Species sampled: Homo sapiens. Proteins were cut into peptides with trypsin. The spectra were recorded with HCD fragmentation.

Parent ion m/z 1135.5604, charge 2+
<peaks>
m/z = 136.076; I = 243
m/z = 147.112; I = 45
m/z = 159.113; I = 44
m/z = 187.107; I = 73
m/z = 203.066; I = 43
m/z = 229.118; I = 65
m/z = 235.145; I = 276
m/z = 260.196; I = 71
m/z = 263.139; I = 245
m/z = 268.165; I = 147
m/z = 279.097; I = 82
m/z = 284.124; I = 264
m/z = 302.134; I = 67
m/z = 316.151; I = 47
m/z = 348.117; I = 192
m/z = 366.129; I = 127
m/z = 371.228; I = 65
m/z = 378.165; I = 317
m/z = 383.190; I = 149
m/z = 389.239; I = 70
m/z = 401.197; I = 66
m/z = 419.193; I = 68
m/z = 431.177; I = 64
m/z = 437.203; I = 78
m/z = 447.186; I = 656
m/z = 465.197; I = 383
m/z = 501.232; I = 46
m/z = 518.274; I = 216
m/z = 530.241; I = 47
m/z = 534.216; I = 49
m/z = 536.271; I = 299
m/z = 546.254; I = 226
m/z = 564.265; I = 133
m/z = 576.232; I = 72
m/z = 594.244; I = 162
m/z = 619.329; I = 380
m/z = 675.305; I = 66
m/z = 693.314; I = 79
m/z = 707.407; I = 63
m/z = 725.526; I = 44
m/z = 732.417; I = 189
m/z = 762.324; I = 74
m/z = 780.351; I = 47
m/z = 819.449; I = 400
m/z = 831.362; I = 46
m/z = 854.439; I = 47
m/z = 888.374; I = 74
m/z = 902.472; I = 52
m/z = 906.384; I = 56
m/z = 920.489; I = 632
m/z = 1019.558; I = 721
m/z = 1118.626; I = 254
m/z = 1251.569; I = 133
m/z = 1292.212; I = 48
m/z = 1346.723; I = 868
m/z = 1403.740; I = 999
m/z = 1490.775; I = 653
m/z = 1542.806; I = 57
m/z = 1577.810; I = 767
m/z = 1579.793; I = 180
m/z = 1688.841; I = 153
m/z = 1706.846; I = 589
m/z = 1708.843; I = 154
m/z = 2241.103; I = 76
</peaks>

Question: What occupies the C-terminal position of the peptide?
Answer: Residue: lysine (K).

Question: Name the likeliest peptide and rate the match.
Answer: VYDSVQ(+0.98)SSGPMVVTSLTEELK - near certain

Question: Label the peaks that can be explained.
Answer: 136.076 -> immonium Y; 147.112 -> y1; 159.113 -> int. SV-28; 187.107 -> int. SV; 203.066 -> int. DS; 229.118 -> int. VQ(+0.98); 235.145 -> a2; 260.196 -> y2; 263.139 -> b2; 279.097 -> int. YD; 284.124 -> int. DSV-18; 302.134 -> int. DSV; 316.151 -> int. SVQ(+0.98); 348.117 -> int. YDS-18; 366.129 -> int. YDS; 371.228 -> y3-18; 378.165 -> b3; 389.239 -> y3; 431.177 -> int. DSVQ(+0.98); 437.203 -> a4; 447.186 -> b4-18; 465.197 -> b4; 518.274 -> y4; 536.271 -> a5; 546.254 -> b5-18; 564.265 -> b5; 619.329 -> y5; 675.305 -> b6-18; 693.314 -> b6; 732.417 -> y6; 762.324 -> b7-18; 819.449 -> y7; 902.472 -> y8-18; 906.384 -> b9-18; 920.489 -> y8; 1019.558 -> y9; 1118.626 -> y10; 1251.569 -> b12; 1346.723 -> y12; 1403.740 -> y13; 1490.775 -> y14; 1577.810 -> y15; 1688.841 -> y16-18; 1706.846 -> y16

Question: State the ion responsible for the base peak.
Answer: You are looking at y13 at m/z 1403.740, which corresponds to the last 13 residues (GPMVVTSLTEELK), charge 1+.